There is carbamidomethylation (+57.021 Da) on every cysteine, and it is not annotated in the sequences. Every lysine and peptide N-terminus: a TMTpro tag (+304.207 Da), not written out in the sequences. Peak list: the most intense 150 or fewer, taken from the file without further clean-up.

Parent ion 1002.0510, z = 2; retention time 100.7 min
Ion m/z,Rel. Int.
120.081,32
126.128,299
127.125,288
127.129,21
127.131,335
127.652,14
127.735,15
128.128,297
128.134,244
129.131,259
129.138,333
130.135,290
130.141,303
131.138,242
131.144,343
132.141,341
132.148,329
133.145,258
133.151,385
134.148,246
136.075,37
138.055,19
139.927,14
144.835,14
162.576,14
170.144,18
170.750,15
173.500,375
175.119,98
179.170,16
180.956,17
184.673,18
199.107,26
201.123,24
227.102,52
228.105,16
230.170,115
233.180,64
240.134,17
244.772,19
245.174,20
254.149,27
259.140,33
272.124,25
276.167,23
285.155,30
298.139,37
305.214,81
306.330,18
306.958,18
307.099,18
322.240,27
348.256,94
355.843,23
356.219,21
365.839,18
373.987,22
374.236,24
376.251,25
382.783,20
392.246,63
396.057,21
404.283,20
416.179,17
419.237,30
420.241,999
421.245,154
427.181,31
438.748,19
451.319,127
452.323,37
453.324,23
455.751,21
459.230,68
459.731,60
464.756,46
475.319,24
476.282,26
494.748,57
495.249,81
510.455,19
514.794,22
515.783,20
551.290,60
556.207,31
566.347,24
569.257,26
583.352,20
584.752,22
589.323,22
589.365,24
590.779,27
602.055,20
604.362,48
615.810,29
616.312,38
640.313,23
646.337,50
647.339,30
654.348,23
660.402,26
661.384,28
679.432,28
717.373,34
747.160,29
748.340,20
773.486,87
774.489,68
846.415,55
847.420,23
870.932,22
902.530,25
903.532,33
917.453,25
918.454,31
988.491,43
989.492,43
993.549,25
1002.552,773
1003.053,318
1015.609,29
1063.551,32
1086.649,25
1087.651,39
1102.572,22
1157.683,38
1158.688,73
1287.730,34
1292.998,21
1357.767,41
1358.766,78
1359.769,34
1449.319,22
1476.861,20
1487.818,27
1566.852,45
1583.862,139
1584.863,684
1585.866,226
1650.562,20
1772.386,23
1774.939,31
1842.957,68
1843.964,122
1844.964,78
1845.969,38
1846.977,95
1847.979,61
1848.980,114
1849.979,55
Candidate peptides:
1) DPEAEAALELALSITR (prob. 99%)
Mods: only the fixed ones
Chemical formula: C81[13C]7H148N20[15N]2O30
Matched intensity: 55%
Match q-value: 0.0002
Observed mass: 2002.087 Da
Residues whose order the peaks leave open: P2-E3, S13-I14
What each peak is: 420.24 b1, 133.15 reporter, 131.14 reporter, 132.14 reporter, 127.13 reporter, 129.14 reporter, 132.15 reporter, 130.14 reporter, 126.13 reporter, 128.13 reporter, 130.14 reporter, 127.13 reporter, 129.13 reporter, 133.15 reporter, 134.15 reporter, 128.13 reporter, 131.14 reporter, 421.25 b1 iso1, 1583.86 y15, 175.12 y1, 773.49 y7, 305.21 intact tag, 774.49 y7 iso1, 392.25 a1, 846.42 b5, 646.34 b3, 988.49 b7, 989.49 b7 iso1, 1357.77 y13, 1157.68 y11, 298.14 internal-PEA, 717.37 b4, 259.14 y2-NH3, 427.18 internal-PEAE, 647.34 b3 iso1, 1015.61 y9, 569.26 internal-PEAEAA, 660.40 y6, 476.28 y4, 272.12 internal-AEA, 1086.65 y10, 917.45 b6, 902.53 y8, 589.37 y5, 847.42 b5 iso1, 276.17 y2, 127.13 reporter, 356.22 internal-LEL

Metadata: Sample organism: Rattus norvegicus. Experimental condition: material: whole brain. For digestion, trypsin was used. These are HCD spectra acquired on Orbitrap Fusion.